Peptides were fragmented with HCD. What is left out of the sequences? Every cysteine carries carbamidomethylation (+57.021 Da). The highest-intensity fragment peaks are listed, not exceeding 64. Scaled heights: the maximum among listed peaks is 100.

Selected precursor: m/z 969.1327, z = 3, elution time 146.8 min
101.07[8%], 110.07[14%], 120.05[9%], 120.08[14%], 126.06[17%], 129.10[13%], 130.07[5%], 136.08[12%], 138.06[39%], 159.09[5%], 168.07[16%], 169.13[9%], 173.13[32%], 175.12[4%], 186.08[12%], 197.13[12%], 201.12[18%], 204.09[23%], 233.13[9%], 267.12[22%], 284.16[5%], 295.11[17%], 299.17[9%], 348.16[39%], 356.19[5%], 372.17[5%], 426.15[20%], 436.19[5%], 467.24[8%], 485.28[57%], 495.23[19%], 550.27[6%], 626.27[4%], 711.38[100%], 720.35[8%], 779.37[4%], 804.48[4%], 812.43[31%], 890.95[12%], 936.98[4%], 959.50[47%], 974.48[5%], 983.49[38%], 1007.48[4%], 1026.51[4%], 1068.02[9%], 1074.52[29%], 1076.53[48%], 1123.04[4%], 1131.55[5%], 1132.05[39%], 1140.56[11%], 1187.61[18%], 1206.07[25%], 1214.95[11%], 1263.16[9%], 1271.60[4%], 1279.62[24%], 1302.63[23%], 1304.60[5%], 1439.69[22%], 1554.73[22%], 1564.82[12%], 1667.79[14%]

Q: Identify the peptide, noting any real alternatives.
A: SLM[+15.9949]FMQWGQLLDHDLDFTPEPAARA (confident, 99%)

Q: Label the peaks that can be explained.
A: y5 at 485.28; y7 +PE at 711.38; y7(2+) at 356.19; y8 +T at 812.43; y9 +F at 959.50; y10 +D at 1074.52; y11 +L at 1187.61; y12 +D at 1302.63; y13 +H at 1439.69; y13(2+) at 720.35; y14 +D at 1554.73; y15 +L at 1667.79; y16(2+) +L at 890.95; y18(2+) +GQ at 983.49; y19(2+) +W at 1076.53; y20(2+) +Q at 1140.56; y21(2+) +M at 1206.07; y22(2+) +F at 1279.62; b2 +SL at 201.12; b3 +M[+15.9949] at 348.16; b4 +F at 495.23; b5 +M at 626.27; y18-H2O(2+) at 974.48; y19-NH3(2+) at 1068.02; y20-H2O(2+) at 1131.55; y20-NH3(2+) at 1132.05; b3-CH4SO at 284.16; a2 at 173.13; a4 at 467.24; int M[+15.9949]F-CO at 267.12; int M[+15.9949]F at 295.11; int GQL at 299.17; int QWG at 372.17; int M[+15.9949]FM at 426.15; imm(Q) at 101.07; imm(H) at 110.07; imm(F) at 120.08; imm(W) at 159.09